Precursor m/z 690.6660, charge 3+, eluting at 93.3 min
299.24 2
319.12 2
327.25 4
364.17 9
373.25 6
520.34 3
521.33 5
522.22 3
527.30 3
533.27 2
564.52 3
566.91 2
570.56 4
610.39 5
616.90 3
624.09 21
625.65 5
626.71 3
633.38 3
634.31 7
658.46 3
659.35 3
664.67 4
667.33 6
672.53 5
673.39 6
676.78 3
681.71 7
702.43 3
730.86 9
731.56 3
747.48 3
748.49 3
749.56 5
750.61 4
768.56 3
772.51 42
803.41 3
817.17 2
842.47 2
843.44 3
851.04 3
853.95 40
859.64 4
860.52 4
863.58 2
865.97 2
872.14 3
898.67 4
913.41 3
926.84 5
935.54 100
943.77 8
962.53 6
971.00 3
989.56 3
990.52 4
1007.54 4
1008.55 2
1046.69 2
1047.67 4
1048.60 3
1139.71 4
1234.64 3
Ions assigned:
* 935.54 = y14(2+)
* 772.51 = y12(2+)
* 853.95 = y13(2+)
* 624.09 = y14(3+)
* 730.86 = b12(2+)
* 364.17 = b3
* 634.31 = y10(2+)
* 667.33 = y5
* 962.53 = b15(2+)
* 610.39 = y4
* 1139.71 = y9
* 570.56 = y9(2+)
* 527.30 = b4
* 803.41 = b6
* 702.43 = b11(2+)
Suggested sequence: SLYYYIQQDTKGD(cam)YQK
Confidence: 70%
Other candidates: SLYYYIQQDTK(cam)GDYQK (confidence 10%); SLYYYIQQD(cam)TKGDYQK (confidence 5%)
Observed mass: 2068.976 Da

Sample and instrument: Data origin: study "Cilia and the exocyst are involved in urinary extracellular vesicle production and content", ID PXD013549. Organism: Canis lupus familiaris. Sample details: strain: MDCK; material: extracellular vesicles from conditioned medium; medium: MEM with 5% exosome-depleted FBS; extract: ultracentrifugation pellet, tryptic digest. The digestion used trypsin. Source instrument: LTQ Orbitrap Elite. Fragments were measured at unit resolution, so match them within 0.5 m/z.